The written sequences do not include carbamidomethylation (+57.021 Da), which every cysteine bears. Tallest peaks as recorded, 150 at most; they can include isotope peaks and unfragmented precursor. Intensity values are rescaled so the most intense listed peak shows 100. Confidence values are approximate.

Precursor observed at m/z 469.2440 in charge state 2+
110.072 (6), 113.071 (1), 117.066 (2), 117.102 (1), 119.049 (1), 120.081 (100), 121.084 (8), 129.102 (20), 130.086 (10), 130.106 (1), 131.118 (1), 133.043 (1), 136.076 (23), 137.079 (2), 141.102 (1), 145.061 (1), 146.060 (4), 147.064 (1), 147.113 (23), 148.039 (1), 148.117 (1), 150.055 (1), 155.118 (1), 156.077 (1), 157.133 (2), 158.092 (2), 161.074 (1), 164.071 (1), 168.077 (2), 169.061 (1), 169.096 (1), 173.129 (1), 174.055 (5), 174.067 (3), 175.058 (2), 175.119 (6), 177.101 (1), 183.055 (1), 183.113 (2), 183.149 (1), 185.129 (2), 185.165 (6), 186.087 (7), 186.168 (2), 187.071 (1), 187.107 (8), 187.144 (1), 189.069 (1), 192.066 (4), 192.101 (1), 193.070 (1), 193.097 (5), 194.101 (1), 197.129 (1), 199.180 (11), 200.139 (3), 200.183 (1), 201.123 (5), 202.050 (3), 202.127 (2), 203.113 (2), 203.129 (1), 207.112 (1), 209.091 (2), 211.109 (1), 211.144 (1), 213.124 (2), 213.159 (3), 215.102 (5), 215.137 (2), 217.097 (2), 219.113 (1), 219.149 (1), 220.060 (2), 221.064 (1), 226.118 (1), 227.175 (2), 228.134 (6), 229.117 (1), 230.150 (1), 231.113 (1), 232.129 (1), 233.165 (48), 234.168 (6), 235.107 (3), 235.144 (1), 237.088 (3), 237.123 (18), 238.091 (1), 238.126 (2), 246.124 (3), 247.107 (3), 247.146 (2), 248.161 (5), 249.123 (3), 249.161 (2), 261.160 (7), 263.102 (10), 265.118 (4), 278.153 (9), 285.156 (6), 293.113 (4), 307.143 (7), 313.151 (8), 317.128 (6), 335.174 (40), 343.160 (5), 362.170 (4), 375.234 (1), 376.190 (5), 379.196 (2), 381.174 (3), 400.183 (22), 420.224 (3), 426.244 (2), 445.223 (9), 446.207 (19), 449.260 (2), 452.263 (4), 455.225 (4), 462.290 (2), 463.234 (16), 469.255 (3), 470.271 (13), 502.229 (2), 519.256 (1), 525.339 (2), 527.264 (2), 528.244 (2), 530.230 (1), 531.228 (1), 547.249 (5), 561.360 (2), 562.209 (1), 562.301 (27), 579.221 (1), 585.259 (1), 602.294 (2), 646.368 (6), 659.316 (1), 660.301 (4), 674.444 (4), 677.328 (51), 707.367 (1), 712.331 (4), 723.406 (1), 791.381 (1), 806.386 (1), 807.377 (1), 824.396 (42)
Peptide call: IFDVQGMK
Confidence: 0.99
Modified residues: none
Elemental formula: C42H68N10O12S
Monoisotopic mass: 936.4739 Da
Precursor error: -0.5 ppm
Intensity explained: 64%
Backbone bonds with an ion: 7 of 7
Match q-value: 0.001
What each peak is: immonium F (120.08), immonium F iso1 (121.08), y1-H2O (129.10), y1-NH3 (130.09), y1-H2O iso1 (130.11), y1 (147.11), y1 iso1 (148.12), int(QG-CO) (158.09), int(GM-CO) (161.07), int(QG) (186.09), int(DV-CO) (187.11), int(GM) (189.07), int(VQ-CO) (200.14), int(DV) (215.10), int(VQ) (228.13), a2 (233.17), a2 iso1 (234.17), int(FD-CO) (235.11), b2 (261.16), int(FD) (263.10), y2 (278.15), int(VQG) (285.16), int(QGM) (317.13), y3 (335.17), int(DVQ) (343.16), int(FDV) (362.17), b3 (376.19), int(DVQG) (400.18), y4-H2O (445.22), y4-NH3 (446.21), y4 (463.23), y5 (562.30), y6-H2O (659.32), y6-NH3 (660.30), y6 (677.33), b7 (791.38), y7-H2O (806.39), y7-NH3 (807.38), y7 (824.40)

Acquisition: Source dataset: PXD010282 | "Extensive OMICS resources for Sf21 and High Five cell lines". Species listed for the study: Spodoptera frugiperda and Trichoplusia ni. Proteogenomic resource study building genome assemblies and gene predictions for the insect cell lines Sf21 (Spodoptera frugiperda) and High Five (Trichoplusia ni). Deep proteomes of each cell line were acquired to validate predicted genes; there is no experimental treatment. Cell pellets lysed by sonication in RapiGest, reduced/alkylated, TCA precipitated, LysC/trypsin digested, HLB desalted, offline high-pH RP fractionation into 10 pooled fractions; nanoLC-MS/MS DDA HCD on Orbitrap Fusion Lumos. Sample conditions: strain: Sf21; material: cells; extract: tryptic peptides, high pH reversed-phase prefractionated; method: MaxQuant Andromeda peak list, HCD FTMS. Proteins were subjected to digestion with trypsin. The software merged each recognised isotope cluster into one peak at charge 1.